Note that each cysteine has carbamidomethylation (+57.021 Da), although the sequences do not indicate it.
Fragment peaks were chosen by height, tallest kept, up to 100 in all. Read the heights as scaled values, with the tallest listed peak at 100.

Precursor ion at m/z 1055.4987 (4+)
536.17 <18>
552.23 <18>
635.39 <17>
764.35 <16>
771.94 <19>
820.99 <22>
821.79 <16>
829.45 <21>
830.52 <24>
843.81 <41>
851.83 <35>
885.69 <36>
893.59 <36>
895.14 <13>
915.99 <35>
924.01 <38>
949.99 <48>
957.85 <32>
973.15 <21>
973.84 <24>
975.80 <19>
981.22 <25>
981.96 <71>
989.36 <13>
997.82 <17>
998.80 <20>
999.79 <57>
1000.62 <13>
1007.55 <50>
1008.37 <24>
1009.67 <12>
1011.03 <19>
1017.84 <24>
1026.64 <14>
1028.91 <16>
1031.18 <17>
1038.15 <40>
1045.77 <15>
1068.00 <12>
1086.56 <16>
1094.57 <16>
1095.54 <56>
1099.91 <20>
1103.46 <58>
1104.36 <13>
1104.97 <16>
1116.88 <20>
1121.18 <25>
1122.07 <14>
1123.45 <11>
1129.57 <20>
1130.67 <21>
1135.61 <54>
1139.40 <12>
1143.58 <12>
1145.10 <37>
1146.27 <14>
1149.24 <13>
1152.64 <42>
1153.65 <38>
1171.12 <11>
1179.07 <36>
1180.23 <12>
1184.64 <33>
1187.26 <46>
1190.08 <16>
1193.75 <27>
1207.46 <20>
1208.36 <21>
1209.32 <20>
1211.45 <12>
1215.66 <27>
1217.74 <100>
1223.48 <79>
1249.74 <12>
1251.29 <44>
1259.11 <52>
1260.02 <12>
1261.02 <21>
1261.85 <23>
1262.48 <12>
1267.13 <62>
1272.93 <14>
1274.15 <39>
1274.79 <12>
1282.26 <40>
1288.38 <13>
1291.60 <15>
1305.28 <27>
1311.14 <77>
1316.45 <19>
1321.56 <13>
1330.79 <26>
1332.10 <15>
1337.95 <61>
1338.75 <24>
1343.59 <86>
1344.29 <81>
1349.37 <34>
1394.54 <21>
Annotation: 552.23 y4, 764.35 y6 +LV, 1316.45 y10, 1103.46 y19^2, 1217.74 y21^2 +EV, 1282.26 y22^2 +E, 1007.55 b18^2, 1129.57 b20^2 +DE, 1187.26 b21^2 +D, 1215.66 b22^2 +G, 1259.11 b23^2 +S, 893.59 b16^2 or y7-H2O
Candidates, best first:
* M[+15.9949]LGQTPTKEELDAIIEEVDEDGSGTIDFEEFLVM[+15.9949]MVR, 45%
* M[+15.9949]LGQTPTKEELDAIIEEVDEDGSGTIDFEEFLVMM[+15.9949]VR, 45%
Localization is not certain.
Observed mass: 4217.966 Da

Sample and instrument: Protease used: trypsin. Fragmentation: CID. Expect fragment mass errors of up to 0.5 m/z.